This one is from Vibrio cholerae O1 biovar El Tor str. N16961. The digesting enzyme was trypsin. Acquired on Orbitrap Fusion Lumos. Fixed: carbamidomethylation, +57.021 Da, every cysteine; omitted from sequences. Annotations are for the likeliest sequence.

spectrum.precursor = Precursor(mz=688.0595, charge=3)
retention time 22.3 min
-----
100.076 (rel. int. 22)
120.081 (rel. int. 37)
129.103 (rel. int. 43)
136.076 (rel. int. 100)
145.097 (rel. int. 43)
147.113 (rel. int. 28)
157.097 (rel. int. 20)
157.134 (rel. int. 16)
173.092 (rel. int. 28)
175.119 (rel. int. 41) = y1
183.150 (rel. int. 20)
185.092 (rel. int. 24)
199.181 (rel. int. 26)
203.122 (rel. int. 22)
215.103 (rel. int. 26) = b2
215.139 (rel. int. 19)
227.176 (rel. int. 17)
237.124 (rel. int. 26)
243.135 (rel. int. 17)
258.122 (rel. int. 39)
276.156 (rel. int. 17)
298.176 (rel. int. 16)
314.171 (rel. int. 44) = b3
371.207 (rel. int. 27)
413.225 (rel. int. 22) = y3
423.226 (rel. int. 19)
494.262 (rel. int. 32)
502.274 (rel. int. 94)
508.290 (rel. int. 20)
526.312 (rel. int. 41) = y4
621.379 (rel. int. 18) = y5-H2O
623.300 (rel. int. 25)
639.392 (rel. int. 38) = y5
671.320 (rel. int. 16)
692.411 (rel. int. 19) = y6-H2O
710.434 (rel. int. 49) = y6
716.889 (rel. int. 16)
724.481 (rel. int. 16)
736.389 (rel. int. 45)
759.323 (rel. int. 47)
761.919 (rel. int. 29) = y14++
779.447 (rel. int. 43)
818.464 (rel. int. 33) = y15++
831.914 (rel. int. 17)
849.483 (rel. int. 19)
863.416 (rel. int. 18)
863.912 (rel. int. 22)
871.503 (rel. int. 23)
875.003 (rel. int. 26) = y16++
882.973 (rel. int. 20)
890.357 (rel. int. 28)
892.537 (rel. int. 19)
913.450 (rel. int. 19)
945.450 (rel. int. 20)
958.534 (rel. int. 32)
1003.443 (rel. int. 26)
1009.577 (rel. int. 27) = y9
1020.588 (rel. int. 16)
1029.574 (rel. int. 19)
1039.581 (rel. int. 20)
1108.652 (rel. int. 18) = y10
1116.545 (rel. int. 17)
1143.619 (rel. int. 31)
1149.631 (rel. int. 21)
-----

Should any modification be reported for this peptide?
Nope.

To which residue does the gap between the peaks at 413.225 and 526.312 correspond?
A gap of 113.087 fits leucine or isoleucine (L/I), residue mass 113.084.

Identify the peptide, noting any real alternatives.
1. VDVLLNGDKVDALAIITHR | 99%
Probable co-eluting peptide: ATYTQTHM(+15.99)DFIIEAFEK/3 at m/z 687.66, with y1 147.11, b2 173.09, y2 276.16, y3 423.23, y4 494.26, y5 623.30, y6 736.39